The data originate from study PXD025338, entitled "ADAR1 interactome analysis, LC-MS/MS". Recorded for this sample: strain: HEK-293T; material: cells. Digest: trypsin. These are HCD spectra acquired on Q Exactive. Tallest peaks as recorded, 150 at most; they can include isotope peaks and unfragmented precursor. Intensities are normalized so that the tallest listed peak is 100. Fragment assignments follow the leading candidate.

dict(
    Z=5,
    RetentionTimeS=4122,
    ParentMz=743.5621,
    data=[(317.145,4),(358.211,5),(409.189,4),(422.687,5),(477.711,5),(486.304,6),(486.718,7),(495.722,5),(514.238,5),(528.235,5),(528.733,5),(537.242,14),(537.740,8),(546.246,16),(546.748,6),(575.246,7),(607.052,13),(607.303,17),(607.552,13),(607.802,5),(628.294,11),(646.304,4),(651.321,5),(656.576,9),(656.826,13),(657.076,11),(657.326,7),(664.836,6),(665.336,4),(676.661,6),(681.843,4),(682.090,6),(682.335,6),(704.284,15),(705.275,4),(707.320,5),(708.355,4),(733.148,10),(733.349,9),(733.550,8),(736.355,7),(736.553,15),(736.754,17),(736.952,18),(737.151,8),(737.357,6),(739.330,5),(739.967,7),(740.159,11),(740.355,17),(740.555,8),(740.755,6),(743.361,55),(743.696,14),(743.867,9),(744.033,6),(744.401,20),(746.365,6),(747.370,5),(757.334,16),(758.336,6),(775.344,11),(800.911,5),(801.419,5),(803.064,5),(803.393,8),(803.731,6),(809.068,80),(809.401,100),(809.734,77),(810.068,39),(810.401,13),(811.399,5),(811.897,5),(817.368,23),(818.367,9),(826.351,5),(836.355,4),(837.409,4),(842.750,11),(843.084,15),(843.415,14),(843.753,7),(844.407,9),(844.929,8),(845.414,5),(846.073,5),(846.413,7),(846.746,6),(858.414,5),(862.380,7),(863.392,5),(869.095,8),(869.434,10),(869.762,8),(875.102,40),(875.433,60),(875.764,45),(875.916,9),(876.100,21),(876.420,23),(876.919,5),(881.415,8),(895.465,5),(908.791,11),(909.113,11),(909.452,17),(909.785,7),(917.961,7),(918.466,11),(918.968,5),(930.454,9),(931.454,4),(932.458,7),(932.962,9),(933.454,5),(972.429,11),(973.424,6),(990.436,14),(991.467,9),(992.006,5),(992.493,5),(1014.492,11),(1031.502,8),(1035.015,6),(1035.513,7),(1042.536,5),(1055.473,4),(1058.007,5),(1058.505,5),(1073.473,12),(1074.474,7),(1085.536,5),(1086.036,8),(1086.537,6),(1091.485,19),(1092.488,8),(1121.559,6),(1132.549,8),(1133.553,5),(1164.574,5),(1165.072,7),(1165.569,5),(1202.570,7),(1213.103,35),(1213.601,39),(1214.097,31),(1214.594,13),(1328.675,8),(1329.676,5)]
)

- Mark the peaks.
  575.246 (y(4)) | 704.284 (y(5) +E) | 817.368 (y(6) +L) | 409.189 (y(6)++) | 930.454 (y(7) +L) | 1031.502 (y(8) +T) | 1132.549 (y(9) +T) | 1328.675 (y(11) +PV) | 664.836 (y(11)++) | 708.355 (y(12)++ +S) | 800.911 (y(14)++ +GK) | 917.961 (y(16)++ +FS) | 1035.015 (y(18)++ +SF) | 1085.536 (y(19)++ +T) | 1164.574 (y(21)++ +SA) | 1213.103 (y(22)++ +P) | 809.068 (y(22)+++) | 842.750 (y(23)+++ +T) | 875.102 (y(24)+++ +P) | 908.791 (y(25)+++ +T) | 646.304 (b(6)) | 775.344 (b(7) +E) | 862.380 (b(8) +S) | 990.436 (b(9) +Q) | 495.722 (b(9)++) | 1091.485 (b(10) +T) | 546.246 (b(10)++) | 607.303 (y(10)-H2O++) | 628.294 (b(6)-H2O) | 757.334 (b(7)-H2O) | 422.687 (b(8)-H2O++) | 972.429 (b(9)-H2O) | 486.718 (b(9)-H2O++) | 1073.473 (b(10)-H2O) | 537.242 (b(10)-H2O++) | 740.159 (precursor-NH3^5) | 317.145 (int(SQT)) | 537.740 (b(10)-H2O++ isotope) | 546.748 (b(10)++ isotope) | 607.802 (y(10)-H2O++ isotope) | 665.336 (y(11)++ isotope) | 740.355 (precursor-NH3^5 isotope) | 740.555 (precursor-NH3^5 2nd isotope) | 740.755 (precursor-NH3^5 3rd isotope) | 758.336 (b(7)-H2O isotope) | 801.419 (y(14)++ isotope) | 809.401 (y(22)+++ isotope) | 809.734 (y(22)+++ 2nd isotope) | 810.068 (y(22)+++ 3rd isotope) | 818.367 (y(6) isotope) | 843.084 (y(23)+++ isotope) | 843.415 (y(23)+++ 2nd isotope) | 843.753 (y(23)+++ 3rd isotope) | 875.433 (y(24)+++ isotope) | 875.764 (y(24)+++ 2nd isotope) | 876.100 (y(24)+++ 3rd isotope) | 918.466 (y(16)++ isotope) | 918.968 (y(16)++ 2nd isotope) | 931.454 (y(7) isotope) | 973.424 (b(9)-H2O isotope) | 1035.513 (y(18)++ isotope) | 1074.474 (b(10)-H2O isotope) | 1086.036 (y(19)++ isotope) | 1086.537 (y(19)++ 2nd isotope) | 1092.488 (b(10) isotope) | 1133.553 (y(9) isotope) | 1165.072 (y(21)++ isotope) | 1165.569 (y(21)++ 2nd isotope) | 1213.601 (y(22)++ isotope) | 1214.097 (y(22)++ 2nd isotope) | 1214.594 (y(22)++ 3rd isotope) | 1329.676 (y(11) isotope)

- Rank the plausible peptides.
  {"ESEKTAESQTPTPSATSFFSGKSPVTTLLEC[Carbamidomethyl]MHK": "very strong"}

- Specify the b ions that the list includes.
  b6, b7, b8, b9 and b10.

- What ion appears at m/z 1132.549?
  Assignment for m/z 1132.549: y(9), i.e. the last 9 residues (TTLLECMHK), charge 1+.